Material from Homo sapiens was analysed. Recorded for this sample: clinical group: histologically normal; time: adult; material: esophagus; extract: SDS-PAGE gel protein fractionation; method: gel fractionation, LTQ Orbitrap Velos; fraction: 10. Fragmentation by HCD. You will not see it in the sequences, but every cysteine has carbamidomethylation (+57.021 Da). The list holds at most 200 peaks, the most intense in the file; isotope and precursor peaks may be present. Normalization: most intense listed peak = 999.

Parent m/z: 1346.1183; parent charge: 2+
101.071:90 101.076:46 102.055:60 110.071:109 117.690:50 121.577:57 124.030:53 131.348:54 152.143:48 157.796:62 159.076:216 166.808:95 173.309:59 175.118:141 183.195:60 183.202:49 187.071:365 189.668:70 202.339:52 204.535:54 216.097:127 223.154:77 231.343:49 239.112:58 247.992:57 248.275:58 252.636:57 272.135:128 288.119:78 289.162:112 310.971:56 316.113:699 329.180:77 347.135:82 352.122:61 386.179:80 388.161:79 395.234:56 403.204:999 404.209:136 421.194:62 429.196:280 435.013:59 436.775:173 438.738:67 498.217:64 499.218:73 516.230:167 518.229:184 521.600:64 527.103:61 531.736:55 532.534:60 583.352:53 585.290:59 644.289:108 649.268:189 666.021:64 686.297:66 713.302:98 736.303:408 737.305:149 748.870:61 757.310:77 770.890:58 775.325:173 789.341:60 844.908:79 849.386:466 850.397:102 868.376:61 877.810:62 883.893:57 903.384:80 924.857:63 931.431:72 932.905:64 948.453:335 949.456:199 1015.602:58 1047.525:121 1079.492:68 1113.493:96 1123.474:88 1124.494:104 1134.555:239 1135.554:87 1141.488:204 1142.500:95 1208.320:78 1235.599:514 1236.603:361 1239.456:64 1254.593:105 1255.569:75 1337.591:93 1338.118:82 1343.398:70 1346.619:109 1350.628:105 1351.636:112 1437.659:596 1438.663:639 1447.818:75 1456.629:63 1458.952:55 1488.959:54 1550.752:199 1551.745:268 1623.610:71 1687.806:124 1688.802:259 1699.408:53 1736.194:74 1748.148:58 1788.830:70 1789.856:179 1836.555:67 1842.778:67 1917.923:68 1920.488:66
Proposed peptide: DAELSQMQTHISDTSVVLSMDNNR [firm, 99%]
Modifications: none
Calculated mass: 2690.2276 Da
Precursor error: -2.1 ppm
Neutral mass: 2690.222 Da
Peak identities:
| m/z | ion |
|---|---|
| 101.07 | Imm-Q |
| 102.06 | Imm-E |
| 110.07 | Imm-H |
| 159.08 | a2 |
| 175.12 | y1 |
| 187.07 | b2 |
| 216.10 | int. SQ |
| 239.11 | int. TH |
| 272.14 | y2-NH3 |
| 288.12 | a3 |
| 289.16 | y2 |
| 316.11 | b3 |
| 329.18 | int. LSQ |
| 347.14 | int. SQM |
| 386.18 | y3-NH3 |
| 388.16 | int. QMQ |
| 403.20 | y3 |
| 404.21 | y3 isotope |
| 429.20 | b4 |
| 498.22 | b5-H2O |
| 516.23 | b5 |
| 518.23 | y4 |
| 644.29 | b6 |
| 649.27 | y5 |
| 736.30 | y6 |
| 737.31 | y6 isotope |
| 757.31 | b7-H2O |
| 775.33 | b7 |
| 849.39 | y7 |
| 903.38 | b8 |
| 931.43 | y8-NH3 |
| 948.45 | y8 |
| 949.46 | y8 isotope |
| 1047.53 | y9 |
| 1079.49 | y19-H2O^2 |
| 1113.49 | a10 |
| 1123.47 | b10-H2O |
| 1134.56 | y10 |
| 1135.55 | y10 isotope |
| 1141.49 | b10 |
| 1142.50 | b10 isotope |
| 1235.60 | y11 |
| 1236.60 | y11 isotope |
| 1337.59 | parent-NH3^2 |
| 1350.63 | y12 |
| 1351.64 | y12 isotope |
| 1437.66 | y13 |
| 1438.66 | y13 isotope |
| 1456.63 | b13 |
| 1550.75 | y14 |
| 1551.75 | y14 isotope |
| 1687.81 | y15 |
| 1788.83 | y16 |